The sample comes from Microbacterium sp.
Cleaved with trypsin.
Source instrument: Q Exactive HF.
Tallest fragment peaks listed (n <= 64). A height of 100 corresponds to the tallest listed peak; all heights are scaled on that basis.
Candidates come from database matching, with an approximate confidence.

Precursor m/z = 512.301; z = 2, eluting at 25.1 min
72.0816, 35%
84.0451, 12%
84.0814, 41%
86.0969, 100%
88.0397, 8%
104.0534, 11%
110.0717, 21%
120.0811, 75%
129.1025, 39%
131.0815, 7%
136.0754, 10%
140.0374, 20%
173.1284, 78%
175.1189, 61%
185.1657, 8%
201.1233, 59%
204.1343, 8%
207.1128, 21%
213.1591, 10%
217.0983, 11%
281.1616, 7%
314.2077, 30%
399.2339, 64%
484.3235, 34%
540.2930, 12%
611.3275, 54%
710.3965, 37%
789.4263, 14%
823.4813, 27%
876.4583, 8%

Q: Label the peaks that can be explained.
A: 72.0816 [imm(V)]; 84.0451 [imm(E-H2O)]; 86.0969 [imm(L/I)]; 110.0717 [imm(H)]; 173.1284 [a2]; 175.1189 [y1]; 185.1657 [int. LV-CO]; 201.1233 [b2]; 213.1591 [int. LV]; 314.2077 [b3]; 540.2930 [y4]; 611.3275 [y5]; 710.3965 [y6]; 823.4813 [y7]

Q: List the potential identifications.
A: SLLVAHVER (very high, 99%)

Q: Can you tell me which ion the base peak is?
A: Peak at m/z 86.0969, assigned imm(L/I): the immonium ion of leucine or isoleucine.